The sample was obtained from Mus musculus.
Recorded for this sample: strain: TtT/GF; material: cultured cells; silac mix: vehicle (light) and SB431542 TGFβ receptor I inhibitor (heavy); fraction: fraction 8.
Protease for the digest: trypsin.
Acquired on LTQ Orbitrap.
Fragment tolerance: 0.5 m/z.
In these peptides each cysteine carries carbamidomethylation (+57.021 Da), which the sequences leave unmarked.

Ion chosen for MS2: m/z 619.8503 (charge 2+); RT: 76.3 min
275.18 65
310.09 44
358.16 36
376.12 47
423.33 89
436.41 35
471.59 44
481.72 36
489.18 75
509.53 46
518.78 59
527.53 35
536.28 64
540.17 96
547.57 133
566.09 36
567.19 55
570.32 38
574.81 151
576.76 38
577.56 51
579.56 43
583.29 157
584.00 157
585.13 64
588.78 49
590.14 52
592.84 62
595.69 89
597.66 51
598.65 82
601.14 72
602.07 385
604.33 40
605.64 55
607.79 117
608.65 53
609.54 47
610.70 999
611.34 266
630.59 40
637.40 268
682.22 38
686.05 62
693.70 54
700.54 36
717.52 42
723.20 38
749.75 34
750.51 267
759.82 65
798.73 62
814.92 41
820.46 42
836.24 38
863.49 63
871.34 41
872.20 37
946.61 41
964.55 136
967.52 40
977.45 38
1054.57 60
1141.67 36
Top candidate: CNTLITLIER[+6.0201]
ID confidence: confident
Close rivals: nothing close
Chemical formula: C46[13C]6H93N15O17S | Explained intensity: 47% | Organism: Mus musculus | Precursor neutral mass: 1237.686 Da | Stretches of unproven order: E9-R10
Peak identities: 310.09: y2, 423.33: y3, 536.28: y4, 637.40: y5, 750.51: y6, 863.49: y7, 964.55: y8, 540.17: y9^2, 275.18: b2, 376.12: b3, 489.18: b4, 602.07: b5, 946.61: y8-18, 358.16: b3-18, 610.70: precursor-18^2